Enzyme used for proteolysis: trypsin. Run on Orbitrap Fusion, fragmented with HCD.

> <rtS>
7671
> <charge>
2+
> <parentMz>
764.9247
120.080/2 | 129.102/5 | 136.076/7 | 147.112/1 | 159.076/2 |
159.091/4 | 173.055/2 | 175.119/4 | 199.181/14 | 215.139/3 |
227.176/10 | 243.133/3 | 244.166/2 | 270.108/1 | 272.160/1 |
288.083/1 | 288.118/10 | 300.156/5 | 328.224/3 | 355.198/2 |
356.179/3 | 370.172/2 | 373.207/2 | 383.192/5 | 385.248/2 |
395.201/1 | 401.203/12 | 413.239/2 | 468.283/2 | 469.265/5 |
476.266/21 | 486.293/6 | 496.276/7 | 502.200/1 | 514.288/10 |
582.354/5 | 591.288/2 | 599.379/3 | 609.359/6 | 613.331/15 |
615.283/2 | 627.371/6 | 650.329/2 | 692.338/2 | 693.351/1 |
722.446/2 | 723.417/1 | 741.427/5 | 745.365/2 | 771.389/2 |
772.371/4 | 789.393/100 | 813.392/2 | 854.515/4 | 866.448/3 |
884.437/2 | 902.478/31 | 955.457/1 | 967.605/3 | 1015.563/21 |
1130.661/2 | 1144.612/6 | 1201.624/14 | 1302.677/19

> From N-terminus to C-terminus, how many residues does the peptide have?
Length: 14 residues.

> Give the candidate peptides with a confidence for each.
{"LLTGELLPTDGMIR": "99%"}

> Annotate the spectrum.
159.08: int(TG)
173.06: int(DG)
175.12: y1
199.18: a2
215.14: int(LT)
227.18: b2
243.13: int(EL)
270.11: int(TGE-H2O)
272.16: int(LTG)
288.12: int(TGE)
300.16: int(GEL)
328.22: b3
385.25: b4
395.20: y7^2+
401.20: int(LTGE)
413.24: int(GELL)
476.27: y4
486.29: a5
496.28: b5-H2O
502.20: int(PTDGM)
514.29: b5
591.29: y5
599.38: a6
609.36: b6-H2O
615.28: int(PTDGMI)
627.37: b6
692.34: y6
722.45: b7-H2O
771.39: y7-H2O
772.37: y7-NH3
789.39: y7
902.48: y8
1015.56: y9
1144.61: y10
1201.62: y11
1302.68: y12

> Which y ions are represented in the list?
y1, y4, y5, y6, y7, y8, y9, y10, y11 and y12.

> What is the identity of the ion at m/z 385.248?
m/z 385.248, ion b4, the first 4 residues (LLTG), charge 1+.

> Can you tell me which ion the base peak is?
At m/z 789.393: y7, corresponding to the last 7 residues (PTDGMIR), charge 1+.